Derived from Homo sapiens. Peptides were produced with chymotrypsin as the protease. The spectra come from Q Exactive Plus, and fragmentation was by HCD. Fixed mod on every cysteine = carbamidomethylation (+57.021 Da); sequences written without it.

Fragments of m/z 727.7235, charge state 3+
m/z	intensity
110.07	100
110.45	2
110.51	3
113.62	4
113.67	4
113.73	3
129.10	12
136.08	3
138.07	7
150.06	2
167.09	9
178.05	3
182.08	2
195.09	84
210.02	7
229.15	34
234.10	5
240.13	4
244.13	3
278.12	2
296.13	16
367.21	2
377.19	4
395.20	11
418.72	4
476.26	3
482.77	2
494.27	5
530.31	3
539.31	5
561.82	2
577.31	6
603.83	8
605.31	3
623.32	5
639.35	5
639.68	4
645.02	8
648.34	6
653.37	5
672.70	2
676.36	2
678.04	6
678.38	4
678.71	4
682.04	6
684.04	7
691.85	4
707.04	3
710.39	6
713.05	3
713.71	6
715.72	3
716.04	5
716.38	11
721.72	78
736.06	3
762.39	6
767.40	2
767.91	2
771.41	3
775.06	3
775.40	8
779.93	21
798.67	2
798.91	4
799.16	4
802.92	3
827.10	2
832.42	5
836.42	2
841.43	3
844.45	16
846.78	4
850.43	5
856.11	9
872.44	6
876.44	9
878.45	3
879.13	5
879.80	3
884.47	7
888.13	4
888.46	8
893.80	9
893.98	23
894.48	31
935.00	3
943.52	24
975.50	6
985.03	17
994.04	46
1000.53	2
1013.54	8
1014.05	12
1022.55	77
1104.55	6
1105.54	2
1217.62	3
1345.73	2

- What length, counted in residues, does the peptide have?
  A total of 20 residues.

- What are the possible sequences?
    HGTVVEGRKIEVNNATARVM: very high

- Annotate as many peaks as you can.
  150.06 [y1]; 476.26 [y4]; 577.31 [y5]; 648.34 [y6]; 762.39 [y7]; 876.44 [y8]; 975.50 [y9]; 1104.55 [y10]; 1217.62 [y11]; 1345.73 [y12]; 779.93 [y14²⁺]; 844.45 [y15²⁺]; 893.98 [y16²⁺]; 943.52 [y17²⁺]; 994.04 [y18²⁺]; 1022.55 [y19²⁺]; 682.04 [y19³⁺]; 195.09 [b2]; 296.13 [b3]; 395.20 [b4]; 494.27 [b5]; 623.32 [b6]; 418.72 [b8²⁺]; 482.77 [b9²⁺]; 539.31 [b10²⁺]; 603.83 [b11²⁺]; 653.37 [b12²⁺]; 710.39 [b13²⁺]; 767.40 [b14²⁺]; 802.92 [b15²⁺]; 771.41 [y14-NH3²⁺]; 935.00 [y17-NH3²⁺]; 985.03 [y18-H2O²⁺]; 1013.54 [y19-H2O²⁺]; 1014.05 [y19-NH3²⁺]; 278.12 [b3-H2O]; 377.19 [b4-H2O]; 605.31 [b6-H2O]; 530.31 [b10-H2O²⁺]; 167.09 [a2]; 367.21 [a4]; 721.72 [parent-H2O³⁺]; 244.13 [internal ATA]; 110.07 [Imm-H]; 767.91 [b14²⁺ M+1]; 894.48 [y16²⁺ M+1]